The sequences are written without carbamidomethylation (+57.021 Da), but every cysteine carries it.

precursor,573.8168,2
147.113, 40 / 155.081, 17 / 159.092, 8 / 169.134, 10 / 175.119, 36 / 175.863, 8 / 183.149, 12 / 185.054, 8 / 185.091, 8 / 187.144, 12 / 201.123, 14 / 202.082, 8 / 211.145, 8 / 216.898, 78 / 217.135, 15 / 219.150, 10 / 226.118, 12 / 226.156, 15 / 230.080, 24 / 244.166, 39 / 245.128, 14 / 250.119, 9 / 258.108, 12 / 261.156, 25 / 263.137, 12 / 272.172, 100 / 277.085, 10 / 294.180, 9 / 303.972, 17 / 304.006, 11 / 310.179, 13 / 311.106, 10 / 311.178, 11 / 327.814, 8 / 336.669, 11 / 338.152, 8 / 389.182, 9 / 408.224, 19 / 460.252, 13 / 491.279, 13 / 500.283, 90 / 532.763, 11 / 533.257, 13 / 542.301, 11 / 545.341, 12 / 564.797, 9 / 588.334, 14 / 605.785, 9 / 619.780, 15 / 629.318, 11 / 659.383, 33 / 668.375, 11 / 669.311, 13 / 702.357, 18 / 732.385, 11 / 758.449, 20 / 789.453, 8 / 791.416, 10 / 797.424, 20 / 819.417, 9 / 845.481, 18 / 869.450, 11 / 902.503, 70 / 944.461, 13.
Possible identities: {"FPGSVNSAVLR": "confident, 99%"}
Molecular formula: C51H83N15O15 | Theoretical neutral mass: 1145.6193 Da | Explained intensity: 28% | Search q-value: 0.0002 | Protein match: Neurofascin (NFASC, A0A3Q1MFX0) | Residues: 776-786 | Organism: Bos taurus
Peak identities:
175.119: y1
545.341: y5
659.383: y6
758.449: y7
845.481: y8
902.503: y9
500.283: y10 2+
245.128: b2
389.182: b4
491.279: y10-H2O 2+
217.135: a2

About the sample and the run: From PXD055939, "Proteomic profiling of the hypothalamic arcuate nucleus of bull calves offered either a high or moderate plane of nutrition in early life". The sample was prepared from Bos taurus. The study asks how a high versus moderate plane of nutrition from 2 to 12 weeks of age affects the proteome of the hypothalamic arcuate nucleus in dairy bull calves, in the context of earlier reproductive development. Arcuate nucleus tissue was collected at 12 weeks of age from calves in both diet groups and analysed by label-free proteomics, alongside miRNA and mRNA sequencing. Sample conditions: material: hypothalamic arcuate nucleus. Proteins were cut into peptides with trypsin. Mass spectrometer: Q Exactive HF. Fragmentation method: HCD.